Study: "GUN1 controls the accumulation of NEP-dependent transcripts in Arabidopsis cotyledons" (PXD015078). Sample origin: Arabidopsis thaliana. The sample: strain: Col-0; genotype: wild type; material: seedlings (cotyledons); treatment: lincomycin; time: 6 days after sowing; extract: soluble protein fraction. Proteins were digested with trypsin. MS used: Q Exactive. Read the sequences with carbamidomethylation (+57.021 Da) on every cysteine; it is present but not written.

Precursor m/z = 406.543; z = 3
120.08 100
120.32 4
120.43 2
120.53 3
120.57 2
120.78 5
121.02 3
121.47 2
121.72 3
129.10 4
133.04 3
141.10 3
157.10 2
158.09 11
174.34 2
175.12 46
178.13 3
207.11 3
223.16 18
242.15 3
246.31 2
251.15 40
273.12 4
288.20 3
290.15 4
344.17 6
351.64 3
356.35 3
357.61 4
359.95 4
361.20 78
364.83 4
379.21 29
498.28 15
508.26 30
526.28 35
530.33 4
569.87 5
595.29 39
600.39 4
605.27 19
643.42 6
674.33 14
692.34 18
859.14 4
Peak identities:
120.08 → imm. F
158.09 → y1-NH3
175.12 → y1
223.16 → a2
242.15 → internal LQ
251.15 → b2
273.12 → y2-NH3
290.15 → y2
361.20 → b3-H2O
379.21 → b3
498.28 → a4
508.26 → y4
526.28 → b4
595.29 → y5
674.33 → y6-H2O
692.34 → y6
Candidate: HLQFPSFADR [firm]
Elemental formula: C56H80N16O15
Calculated mass: 1216.5989 Da
Explained intensity: 81%
Measured neutral mass: 1216.607 Da